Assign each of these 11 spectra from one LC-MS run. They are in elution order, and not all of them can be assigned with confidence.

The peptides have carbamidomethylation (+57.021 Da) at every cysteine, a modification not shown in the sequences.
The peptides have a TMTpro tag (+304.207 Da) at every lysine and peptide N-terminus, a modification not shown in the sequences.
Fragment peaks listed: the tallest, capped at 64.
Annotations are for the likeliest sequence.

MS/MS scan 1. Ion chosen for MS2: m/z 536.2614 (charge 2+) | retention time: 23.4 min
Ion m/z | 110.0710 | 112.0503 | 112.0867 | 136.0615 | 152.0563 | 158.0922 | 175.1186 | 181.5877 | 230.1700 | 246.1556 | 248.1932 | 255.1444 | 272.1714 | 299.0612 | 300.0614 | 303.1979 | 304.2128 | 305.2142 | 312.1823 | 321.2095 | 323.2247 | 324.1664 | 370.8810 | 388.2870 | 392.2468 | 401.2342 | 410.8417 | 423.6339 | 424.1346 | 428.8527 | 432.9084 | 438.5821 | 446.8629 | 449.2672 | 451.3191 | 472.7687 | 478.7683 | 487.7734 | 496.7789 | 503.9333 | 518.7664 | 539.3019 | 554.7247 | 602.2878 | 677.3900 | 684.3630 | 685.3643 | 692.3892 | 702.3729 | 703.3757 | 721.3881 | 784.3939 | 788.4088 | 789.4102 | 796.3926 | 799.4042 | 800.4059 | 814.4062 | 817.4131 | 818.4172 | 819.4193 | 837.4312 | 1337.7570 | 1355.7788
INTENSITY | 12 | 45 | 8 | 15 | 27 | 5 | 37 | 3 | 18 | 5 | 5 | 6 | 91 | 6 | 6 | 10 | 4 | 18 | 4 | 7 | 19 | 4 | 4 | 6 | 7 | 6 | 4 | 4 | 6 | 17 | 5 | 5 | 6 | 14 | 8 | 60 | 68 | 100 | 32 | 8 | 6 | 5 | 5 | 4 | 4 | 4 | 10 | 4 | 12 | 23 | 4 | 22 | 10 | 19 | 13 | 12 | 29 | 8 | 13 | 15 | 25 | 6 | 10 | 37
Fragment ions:
imm. R-NH3: 112.0867
y1-NH3: 158.0922
y1: 175.1186
y2-NH3: 255.1444
y2: 272.1714
cleaved tag: 305.2142
b1: 392.2468
b2: 449.2672
b5-H3PO4: 702.3729
Possible sequences:
  SGPSS[+79.9663]PR | high
  SGPS[+79.9663]SPR | very low
The fragments leave the site open.
Explained intensity: 20% | Backbone bonds with an ion: 4 of 6

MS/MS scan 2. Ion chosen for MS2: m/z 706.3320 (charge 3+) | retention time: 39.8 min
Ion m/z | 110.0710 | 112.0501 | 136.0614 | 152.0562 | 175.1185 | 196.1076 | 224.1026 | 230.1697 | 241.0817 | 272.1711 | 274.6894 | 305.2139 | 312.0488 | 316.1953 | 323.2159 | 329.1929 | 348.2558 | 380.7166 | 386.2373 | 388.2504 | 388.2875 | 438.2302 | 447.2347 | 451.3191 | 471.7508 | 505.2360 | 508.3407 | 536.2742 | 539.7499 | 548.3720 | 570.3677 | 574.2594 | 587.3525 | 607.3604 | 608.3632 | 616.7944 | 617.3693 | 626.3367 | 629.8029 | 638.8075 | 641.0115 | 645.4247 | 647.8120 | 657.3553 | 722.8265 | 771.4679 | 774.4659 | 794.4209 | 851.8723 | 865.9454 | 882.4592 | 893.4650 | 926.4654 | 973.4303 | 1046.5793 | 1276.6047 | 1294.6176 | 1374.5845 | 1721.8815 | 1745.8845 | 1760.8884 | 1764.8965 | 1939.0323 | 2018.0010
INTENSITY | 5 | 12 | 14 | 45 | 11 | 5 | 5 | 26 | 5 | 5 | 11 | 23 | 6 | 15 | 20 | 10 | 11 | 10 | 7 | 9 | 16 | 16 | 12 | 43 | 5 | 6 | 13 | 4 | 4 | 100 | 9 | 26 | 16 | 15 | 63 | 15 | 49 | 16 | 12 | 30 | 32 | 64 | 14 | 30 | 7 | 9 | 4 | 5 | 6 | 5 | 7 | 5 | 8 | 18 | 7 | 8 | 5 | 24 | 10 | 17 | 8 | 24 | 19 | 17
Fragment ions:
y2(2+): 274.6894
cleaved tag: 305.2139
b3-H3PO4(2+): 316.1953
y3(2+): 323.2159
b4-H3PO4(2+): 380.7166
y5-H3PO4(2+): 386.2373
b5-H3PO4(2+): 438.2302
y1: 451.3191
y2: 548.3720
y3: 645.4247
y5-H3PO4: 771.4679
b5: 973.4303
y8-H3PO4: 1046.5793
b10-H3PO4: 1374.5845
Possible sequences:
  RTS[+79.9663]EDTSSGS[+79.9663]PPK | moderate
  RT[+79.9663]SEDTSSGS[+79.9663]PPK | very low
The fragments leave the site open.

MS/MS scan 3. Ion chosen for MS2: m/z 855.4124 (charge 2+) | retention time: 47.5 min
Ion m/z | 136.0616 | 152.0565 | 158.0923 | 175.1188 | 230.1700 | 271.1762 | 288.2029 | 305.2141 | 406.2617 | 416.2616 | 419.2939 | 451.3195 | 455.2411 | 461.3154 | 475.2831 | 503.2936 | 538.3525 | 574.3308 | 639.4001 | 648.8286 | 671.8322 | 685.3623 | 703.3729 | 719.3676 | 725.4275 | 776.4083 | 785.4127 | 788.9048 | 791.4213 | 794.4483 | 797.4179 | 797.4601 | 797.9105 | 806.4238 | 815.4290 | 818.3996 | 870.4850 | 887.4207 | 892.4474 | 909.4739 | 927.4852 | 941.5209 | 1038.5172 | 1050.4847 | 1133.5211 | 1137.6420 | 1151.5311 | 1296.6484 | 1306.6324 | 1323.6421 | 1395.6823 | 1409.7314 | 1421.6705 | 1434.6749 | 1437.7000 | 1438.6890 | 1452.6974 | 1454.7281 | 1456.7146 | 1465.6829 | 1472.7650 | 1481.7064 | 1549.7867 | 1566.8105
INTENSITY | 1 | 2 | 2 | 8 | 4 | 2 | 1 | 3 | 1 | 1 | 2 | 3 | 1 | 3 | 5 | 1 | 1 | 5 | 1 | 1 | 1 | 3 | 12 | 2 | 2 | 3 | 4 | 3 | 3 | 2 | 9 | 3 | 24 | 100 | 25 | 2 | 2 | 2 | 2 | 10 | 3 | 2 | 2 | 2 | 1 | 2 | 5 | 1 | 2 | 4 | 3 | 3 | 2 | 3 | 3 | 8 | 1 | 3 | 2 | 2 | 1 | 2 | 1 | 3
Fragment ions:
y1-NH3: 158.0923
y1: 175.1188
y2-NH3: 271.1762
y2: 288.2029
cleaved tag: 305.2141
y3: 416.2616
b5-H3PO4(2+): 455.2411
b1: 461.3154
y4: 503.2936
y5: 574.3308
y6-H2O: 685.3623
y6: 703.3729
b10-H3PO4(2+): 719.3676
b3: 725.4275
b4-H3PO4: 794.4483
prec-H3PO4(2+): 806.4238
y7: 818.3996
y8-H3PO4: 887.4207
b5-H3PO4: 909.4739
b6-H3PO4: 1038.5172
y9-H3PO4: 1050.4847
y10-H3PO4: 1151.5311
Possible sequences:
  RTYS[+79.9663]DEASQLR | very high
Explained intensity: 52% | Backbone bonds with an ion: 9 of 10

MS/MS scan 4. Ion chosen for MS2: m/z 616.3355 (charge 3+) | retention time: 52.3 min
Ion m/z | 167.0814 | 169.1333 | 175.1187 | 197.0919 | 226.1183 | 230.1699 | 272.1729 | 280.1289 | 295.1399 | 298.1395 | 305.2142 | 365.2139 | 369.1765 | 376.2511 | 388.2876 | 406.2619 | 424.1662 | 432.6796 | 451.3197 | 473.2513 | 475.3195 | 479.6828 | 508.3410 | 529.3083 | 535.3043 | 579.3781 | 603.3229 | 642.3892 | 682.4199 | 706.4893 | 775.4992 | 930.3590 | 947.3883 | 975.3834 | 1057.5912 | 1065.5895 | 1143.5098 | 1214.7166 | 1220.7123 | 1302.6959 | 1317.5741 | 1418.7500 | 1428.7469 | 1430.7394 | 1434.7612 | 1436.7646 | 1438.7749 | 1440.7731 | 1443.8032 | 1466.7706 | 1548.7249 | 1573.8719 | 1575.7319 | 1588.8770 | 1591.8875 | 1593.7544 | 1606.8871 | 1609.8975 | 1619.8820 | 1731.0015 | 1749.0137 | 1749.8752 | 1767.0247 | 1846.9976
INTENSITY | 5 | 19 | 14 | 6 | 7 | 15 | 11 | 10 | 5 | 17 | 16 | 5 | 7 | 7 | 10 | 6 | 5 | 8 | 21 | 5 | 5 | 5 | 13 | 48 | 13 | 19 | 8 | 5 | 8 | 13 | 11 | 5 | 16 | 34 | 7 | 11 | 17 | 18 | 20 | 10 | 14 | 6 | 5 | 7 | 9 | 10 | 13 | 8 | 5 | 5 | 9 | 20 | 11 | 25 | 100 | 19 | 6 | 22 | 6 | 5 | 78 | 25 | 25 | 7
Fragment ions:
y1: 175.1187
cleaved tag: 305.2142
b1: 406.2619
y5: 529.3083
b2: 535.3043
y9-H3PO4: 1214.7166
b6-H3PO4: 1220.7123
prec: 1846.9976
Possible sequences:
  TEPSKS[+79.9663]PGSLR | moderate
  TEPS[+79.9663]KSPGSLR | very low
The fragments leave the site open.

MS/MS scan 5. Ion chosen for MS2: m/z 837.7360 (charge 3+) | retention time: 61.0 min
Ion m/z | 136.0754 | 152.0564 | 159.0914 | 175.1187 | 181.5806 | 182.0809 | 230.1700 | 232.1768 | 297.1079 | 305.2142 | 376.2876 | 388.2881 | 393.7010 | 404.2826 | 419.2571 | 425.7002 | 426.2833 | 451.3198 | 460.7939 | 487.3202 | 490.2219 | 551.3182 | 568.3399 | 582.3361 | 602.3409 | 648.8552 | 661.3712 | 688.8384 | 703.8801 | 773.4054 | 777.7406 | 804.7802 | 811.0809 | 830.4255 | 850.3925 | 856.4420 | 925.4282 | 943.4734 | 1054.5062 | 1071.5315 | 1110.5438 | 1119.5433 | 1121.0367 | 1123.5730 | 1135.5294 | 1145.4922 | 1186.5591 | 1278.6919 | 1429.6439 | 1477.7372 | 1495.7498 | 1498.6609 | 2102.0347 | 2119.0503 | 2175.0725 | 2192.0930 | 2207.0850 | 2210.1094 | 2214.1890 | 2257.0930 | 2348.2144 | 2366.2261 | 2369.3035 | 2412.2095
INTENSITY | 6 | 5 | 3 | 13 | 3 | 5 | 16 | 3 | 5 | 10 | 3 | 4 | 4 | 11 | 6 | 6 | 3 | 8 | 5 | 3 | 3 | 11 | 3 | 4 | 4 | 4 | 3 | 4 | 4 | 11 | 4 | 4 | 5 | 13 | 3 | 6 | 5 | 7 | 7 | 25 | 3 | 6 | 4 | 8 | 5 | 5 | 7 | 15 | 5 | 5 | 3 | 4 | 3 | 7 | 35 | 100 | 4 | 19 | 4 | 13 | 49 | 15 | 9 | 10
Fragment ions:
imm. W: 159.0914
y1: 175.1187
cleaved tag: 305.2142
b1: 419.2571
b2(2+): 426.2833
b3-H3PO4(2+): 460.7939
b5-H3PO4(2+): 582.3361
y4: 602.3409
b6(2+): 688.8384
b7-H3PO4(2+): 703.8801
y6: 773.4054
y7-CH4SO: 856.4420
y8-CH4SO: 943.4734
y9-CH4SO: 1071.5315
y9: 1135.5294
y10-CH4SO: 1186.5591
b6-H3PO4: 1278.6919
y12-CH4SO: 1429.6439
Possible sequences:
  NKS[+79.9663]NEDQSM[+15.9949]GNWQIR | high
Explained intensity: 23% | Backbone bonds with an ion: 6 of 14 | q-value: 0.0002

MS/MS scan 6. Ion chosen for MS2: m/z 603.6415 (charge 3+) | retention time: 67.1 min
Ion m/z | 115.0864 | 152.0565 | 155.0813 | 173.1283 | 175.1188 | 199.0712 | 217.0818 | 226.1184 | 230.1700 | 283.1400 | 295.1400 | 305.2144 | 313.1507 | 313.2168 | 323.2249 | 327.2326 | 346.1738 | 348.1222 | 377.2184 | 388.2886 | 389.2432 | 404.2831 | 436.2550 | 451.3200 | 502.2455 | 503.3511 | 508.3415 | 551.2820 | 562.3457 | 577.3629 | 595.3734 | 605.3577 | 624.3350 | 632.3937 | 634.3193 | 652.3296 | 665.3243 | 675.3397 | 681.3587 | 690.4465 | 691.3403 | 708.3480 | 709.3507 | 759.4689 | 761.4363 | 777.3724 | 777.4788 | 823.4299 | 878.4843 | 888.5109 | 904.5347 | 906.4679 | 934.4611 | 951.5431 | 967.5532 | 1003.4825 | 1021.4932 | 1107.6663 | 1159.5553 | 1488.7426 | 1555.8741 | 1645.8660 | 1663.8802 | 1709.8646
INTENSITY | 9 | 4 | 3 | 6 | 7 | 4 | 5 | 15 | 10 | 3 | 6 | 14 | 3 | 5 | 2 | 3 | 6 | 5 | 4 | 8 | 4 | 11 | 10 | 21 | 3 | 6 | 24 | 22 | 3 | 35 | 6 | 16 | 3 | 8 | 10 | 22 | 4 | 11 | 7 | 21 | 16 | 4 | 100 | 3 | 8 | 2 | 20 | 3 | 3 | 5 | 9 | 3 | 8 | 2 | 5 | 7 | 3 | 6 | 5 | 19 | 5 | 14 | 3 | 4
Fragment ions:
GP internal: 155.0813
DT-H2O internal: 199.0712
DT internal: 217.0818
PQ internal: 226.1184
GPQ internal: 283.1400
PQS-H2O internal: 295.1400
cleaved tag: 305.2144
PQS internal: 313.1507
y5-H3PO4(2+): 389.2432
b1: 436.2550
y1: 451.3200
y2: 508.3415
b2: 551.2820
y3-H3PO4: 577.3629
a3: 624.3350
b3-H2O: 634.3193
b3: 652.3296
y3: 675.3397
a4: 681.3587
y4-H3PO4: 690.4465
b4-H2O: 691.3403
b4: 709.3507
y5-H3PO4: 777.4788
a6: 906.4679
b6: 934.4611
b7-H2O: 1003.4825
b7: 1021.4932
Possible sequences:
  MDTGPQSLS[+79.9663]GK | very high
Explained intensity: 64% | Backbone bonds with an ion: 9 of 10 | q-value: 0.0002

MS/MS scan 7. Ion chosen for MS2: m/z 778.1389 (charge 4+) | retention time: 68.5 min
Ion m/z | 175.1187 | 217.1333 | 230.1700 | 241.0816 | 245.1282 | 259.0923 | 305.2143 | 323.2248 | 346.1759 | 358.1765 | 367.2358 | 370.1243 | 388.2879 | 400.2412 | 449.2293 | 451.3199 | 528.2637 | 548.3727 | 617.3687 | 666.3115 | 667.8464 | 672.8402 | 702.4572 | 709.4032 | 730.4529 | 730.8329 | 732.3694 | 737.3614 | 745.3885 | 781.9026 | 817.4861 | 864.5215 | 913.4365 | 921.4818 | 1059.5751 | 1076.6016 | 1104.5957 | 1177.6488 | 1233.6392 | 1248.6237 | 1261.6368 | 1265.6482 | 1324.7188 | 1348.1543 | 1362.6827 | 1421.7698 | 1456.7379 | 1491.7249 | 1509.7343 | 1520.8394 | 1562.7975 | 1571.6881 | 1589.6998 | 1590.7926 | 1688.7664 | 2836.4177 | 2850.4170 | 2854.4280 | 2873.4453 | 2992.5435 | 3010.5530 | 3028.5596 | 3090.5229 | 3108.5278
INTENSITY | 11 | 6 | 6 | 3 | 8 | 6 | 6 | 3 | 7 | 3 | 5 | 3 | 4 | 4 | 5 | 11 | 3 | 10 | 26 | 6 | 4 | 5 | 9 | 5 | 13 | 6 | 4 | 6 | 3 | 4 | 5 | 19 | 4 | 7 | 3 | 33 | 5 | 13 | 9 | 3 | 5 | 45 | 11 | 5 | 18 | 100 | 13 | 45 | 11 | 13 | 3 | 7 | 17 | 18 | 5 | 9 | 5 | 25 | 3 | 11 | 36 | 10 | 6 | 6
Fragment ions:
y1: 175.1187
PF-CO internal: 217.1333
EE-H2O internal: 241.0816
PF internal: 245.1282
EE internal: 259.0923
cleaved tag: 305.2143
PFT internal: 346.1759
b3(2+): 358.1765
b5-H2O(2+): 449.2293
b7-H2O(2+): 528.2637
b3-H3PO4: 617.3687
b9(2+): 666.3115
b4-H3PO4: 730.4529
b10(2+): 730.8329
y16(3+): 732.3694
b5-H3PO4: 817.4861
y4: 864.5215
y6-NH3: 1059.5751
y6: 1076.6016
b8-H3PO4: 1104.5957
y7: 1177.6488
b9-H3PO4: 1233.6392
y8: 1324.7188
b10-H3PO4: 1362.6827
y9: 1421.7698
b11-H3PO4: 1491.7249
y10: 1520.8394
b11-H2O: 1571.6881
b11: 1589.6998
b12-H3PO4: 1590.7926
b12: 1688.7664
Possible sequences:
  RSS[+79.9663]ISGTEEEEVPFTPDEQKR | low
  RS[+79.9663]SISGTEEEEVPFTPDEQKR | low
The fragments leave the site open.

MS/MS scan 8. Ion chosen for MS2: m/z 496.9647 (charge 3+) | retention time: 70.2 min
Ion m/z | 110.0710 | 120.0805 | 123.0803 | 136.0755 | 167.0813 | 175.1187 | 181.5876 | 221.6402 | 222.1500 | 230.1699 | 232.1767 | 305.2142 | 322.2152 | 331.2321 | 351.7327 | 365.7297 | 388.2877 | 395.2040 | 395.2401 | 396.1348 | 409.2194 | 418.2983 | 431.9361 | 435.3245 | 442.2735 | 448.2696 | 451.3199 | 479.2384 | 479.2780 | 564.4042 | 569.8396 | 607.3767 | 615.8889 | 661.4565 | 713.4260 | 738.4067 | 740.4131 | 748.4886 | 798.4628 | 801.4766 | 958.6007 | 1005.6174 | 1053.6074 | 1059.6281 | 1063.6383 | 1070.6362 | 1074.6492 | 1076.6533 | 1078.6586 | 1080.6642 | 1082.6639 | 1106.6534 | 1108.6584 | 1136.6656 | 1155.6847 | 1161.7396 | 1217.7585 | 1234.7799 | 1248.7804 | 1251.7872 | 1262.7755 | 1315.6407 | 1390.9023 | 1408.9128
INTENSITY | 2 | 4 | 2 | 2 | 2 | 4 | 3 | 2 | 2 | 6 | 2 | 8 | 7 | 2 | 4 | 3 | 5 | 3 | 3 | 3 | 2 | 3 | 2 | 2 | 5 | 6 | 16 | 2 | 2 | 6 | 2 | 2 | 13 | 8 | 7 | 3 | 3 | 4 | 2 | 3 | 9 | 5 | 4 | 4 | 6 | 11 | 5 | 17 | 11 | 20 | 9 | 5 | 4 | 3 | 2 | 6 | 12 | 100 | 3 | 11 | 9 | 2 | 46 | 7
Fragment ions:
cleaved tag: 305.2142
b3-H3PO4(2+): 322.2152
y3(2+): 331.2321
b4-H3PO4(2+): 365.7297
b1: 418.2983
y1: 451.3199
y2: 564.4042
y3: 661.4565
y4: 748.4886
Possible sequences:
  LS[+79.9663]RSPLK | moderate
  IS[+79.9663]RSPLK | very low
I/L variants: identical fragment masses.

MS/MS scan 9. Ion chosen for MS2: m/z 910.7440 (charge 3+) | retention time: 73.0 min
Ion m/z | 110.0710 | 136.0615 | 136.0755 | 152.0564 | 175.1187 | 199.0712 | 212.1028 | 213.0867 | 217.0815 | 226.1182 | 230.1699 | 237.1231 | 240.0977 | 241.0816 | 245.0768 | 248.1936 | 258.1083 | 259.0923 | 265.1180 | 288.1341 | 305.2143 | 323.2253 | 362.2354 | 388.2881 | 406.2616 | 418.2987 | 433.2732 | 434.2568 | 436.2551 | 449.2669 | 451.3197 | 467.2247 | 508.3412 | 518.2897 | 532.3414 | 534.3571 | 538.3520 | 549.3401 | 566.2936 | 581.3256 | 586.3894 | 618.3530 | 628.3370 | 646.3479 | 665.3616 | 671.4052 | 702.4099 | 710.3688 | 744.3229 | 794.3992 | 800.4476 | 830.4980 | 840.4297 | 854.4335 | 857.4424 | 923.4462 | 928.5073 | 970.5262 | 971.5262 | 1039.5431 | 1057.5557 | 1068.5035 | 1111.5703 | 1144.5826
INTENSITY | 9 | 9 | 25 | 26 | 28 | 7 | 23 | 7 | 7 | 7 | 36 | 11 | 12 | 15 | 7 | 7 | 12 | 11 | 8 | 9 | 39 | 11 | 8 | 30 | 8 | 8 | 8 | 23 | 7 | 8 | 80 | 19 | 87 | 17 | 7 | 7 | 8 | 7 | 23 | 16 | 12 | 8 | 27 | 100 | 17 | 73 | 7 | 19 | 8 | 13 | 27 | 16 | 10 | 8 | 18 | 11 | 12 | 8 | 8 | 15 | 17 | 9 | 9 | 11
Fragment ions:
imm. Y: 136.0755
SE-H2O internal: 199.0712
PN internal: 212.1028
SE internal: 217.0815
QP internal: 226.1182
EQ-H2O internal: 240.0977
EQ internal: 258.1083
cleaved tag: 305.2143
b1: 362.2354
b2: 449.2669
y1: 451.3197
y2: 508.3412
b3-H3PO4: 518.2897
b4-H3PO4: 646.3479
y3: 671.4052
b4: 744.3229
y4: 800.4476
b6-H3PO4: 857.4424
y5: 928.5073
b7-H3PO4: 970.5262
b7-H3PO4+i: 971.5262
y6-H2O: 1039.5431
y6: 1057.5557
b7: 1068.5035
y7: 1144.5826
Possible sequences:
  GSS[+79.9663]QPNLS[+79.9663]TSYSEQEYGK | very low
  GSS[+79.9663]QPNLSTSY[+79.9663]SEQEYGK | very low
  GSS[+79.9663]QPNLSTS[+79.9663]YSEQEYGK | very low
  GSS[+79.9663]QPNLST[+79.9663]SYSEQEYGK | very low
The fragments leave the site open.

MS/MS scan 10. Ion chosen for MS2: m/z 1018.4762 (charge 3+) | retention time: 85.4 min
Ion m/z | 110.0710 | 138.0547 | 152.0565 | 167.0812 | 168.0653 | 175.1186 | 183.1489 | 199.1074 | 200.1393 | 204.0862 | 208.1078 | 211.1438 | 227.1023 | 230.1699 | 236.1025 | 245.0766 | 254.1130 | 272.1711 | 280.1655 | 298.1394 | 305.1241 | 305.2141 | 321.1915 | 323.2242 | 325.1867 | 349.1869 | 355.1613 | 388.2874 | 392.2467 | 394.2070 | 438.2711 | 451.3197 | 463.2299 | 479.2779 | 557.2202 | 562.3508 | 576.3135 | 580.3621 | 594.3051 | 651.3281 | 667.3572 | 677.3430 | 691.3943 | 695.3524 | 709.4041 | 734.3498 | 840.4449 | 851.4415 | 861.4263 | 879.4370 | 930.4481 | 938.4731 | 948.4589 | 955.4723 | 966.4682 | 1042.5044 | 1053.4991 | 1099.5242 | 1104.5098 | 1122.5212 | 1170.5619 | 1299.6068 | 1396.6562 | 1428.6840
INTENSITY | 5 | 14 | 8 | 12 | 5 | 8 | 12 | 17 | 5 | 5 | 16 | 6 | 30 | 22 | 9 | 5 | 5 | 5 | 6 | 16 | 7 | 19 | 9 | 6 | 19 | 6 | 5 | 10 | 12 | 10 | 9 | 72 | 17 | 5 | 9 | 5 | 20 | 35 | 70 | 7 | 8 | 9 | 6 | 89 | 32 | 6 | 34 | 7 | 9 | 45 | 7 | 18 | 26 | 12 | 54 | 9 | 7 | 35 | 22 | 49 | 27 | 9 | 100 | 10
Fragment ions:
PL-CO internal: 183.1489
TP internal: 199.1074
PL internal: 211.1438
PE internal: 227.1023
PEA internal: 298.1394
cleaved tag: 305.2141
PLN internal: 325.1867
PEAG internal: 355.1613
b1: 392.2467
PLNL internal: 438.2711
y1: 451.3197
b2: 479.2779
PEAGSD internal: 557.2202
y2-H2O: 562.3508
y2: 580.3621
b3: 594.3051
a4: 667.3572
b4-H2O: 677.3430
y3-H2O: 691.3943
b4: 695.3524
y3: 709.4041
y4: 840.4449
a6: 851.4415
b6-H2O: 861.4263
b6: 879.4370
a7: 938.4731
b7-H2O: 948.4589
y5: 955.4723
b7: 966.4682
y6: 1042.5044
b8: 1053.4991
y7: 1099.5242
b9-H3PO4: 1122.5212
y8: 1170.5619
y9: 1299.6068
y10: 1396.6562
Possible sequences:
  SSDTPSSSS[+79.9663]PLNLPEAGSDMEEK | very high
Explained intensity: 78% | Backbone bonds with an ion: 17 of 22 | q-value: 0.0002

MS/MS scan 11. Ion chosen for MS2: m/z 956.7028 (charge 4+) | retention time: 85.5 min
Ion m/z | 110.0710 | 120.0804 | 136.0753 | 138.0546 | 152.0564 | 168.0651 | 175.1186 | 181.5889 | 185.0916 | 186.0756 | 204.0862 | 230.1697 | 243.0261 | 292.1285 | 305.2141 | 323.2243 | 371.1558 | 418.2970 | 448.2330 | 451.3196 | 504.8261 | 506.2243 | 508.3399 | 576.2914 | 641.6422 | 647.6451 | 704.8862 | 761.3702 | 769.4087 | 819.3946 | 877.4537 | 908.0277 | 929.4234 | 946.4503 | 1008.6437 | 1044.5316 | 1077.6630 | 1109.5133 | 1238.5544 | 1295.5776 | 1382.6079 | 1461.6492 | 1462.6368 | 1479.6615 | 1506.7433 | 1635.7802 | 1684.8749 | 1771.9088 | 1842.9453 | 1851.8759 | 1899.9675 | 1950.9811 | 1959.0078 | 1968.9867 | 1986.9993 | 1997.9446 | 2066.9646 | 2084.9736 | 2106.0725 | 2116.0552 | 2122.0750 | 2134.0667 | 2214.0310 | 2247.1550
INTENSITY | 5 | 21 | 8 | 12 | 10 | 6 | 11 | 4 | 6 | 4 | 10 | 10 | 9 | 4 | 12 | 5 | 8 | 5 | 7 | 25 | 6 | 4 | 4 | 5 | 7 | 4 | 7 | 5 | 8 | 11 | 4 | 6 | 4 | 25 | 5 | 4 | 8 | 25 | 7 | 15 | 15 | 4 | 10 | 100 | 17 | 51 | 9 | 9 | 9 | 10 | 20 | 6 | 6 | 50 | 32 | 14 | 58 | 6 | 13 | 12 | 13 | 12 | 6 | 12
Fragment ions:
imm. F: 120.0804
imm. Y: 136.0753
y1: 175.1186
PS internal: 185.0916
YQ internal: 292.1285
cleaved tag: 305.2141
PSGE internal: 371.1558
y3: 448.2330
b3(2+): 504.8261
y4: 576.2914
b11(3+): 647.6451
b7-H3PO4(2+): 704.8862
y6: 761.3702
b8-H3PO4(2+): 769.4087
y8-NH3: 929.4234
y8: 946.4503
b3: 1008.6437
b4-H3PO4: 1077.6630
y9: 1109.5133
y10: 1238.5544
y11: 1295.5776
y12: 1382.6079
y13-H2O: 1461.6492
y13-NH3: 1462.6368
y13: 1479.6615
b7: 1506.7433
b8: 1635.7802
b9-H3PO4: 1684.8749
b10-H3PO4: 1771.9088
b11-H3PO4: 1842.9453
b10-H2O: 1851.8759
b12-H3PO4: 1899.9675
b13-H3PO4: 1986.9993
b12: 1997.9446
b13-H2O: 2066.9646
b13: 2084.9736
b14-H3PO4: 2134.0667
b14-H2O: 2214.0310
b15-H3PO4: 2247.1550
Possible sequences:
  RKDS[+79.9663]SEDEFSAGSFLPSGEYQGGQQCLR | low
  RKDSS[+79.9663]EDEFSAGSFLPSGEYQGGQQCLR | low
The fragments leave the site open.

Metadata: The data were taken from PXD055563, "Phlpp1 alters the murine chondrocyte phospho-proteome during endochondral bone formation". The sample originates from Mus musculus. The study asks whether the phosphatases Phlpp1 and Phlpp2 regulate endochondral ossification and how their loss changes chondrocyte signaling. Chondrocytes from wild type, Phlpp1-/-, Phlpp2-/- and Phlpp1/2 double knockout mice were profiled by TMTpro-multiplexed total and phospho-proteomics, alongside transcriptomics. Recorded for this sample: material: chondrocytes; extract: phosphopeptide enriched (Fe-NTA); fraction: 09. Digestion enzyme: trypsin. The peptides were measured on Orbitrap Fusion Lumos.